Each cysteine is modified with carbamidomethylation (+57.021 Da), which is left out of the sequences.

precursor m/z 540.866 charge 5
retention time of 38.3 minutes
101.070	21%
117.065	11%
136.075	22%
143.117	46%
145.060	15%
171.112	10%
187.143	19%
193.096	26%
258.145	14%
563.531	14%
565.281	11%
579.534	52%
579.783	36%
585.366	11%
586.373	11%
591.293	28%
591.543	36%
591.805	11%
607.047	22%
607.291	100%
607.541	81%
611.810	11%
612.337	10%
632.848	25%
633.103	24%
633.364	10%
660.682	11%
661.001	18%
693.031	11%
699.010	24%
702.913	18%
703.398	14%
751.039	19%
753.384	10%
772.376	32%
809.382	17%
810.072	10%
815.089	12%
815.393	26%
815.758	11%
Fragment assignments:
101.07  immonium Q
117.07  a2
136.08  immonium Y
145.06  b2
258.15  b3
660.68  y15(3+)
699.01  y16(3+)
753.38  y17(3+)
772.38  y18(3+)
Ranked matches:
1. SGLQGYDM[+15.9949]STFIRRYSRYLNEK (good)
Modifications: oxidation on M8
Share of listed intensity explained: 18%
Taxon: Homo sapiens

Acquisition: Biological source: Homo sapiens. The proteins had been digested by trypsin. Fragmentation type: HCD.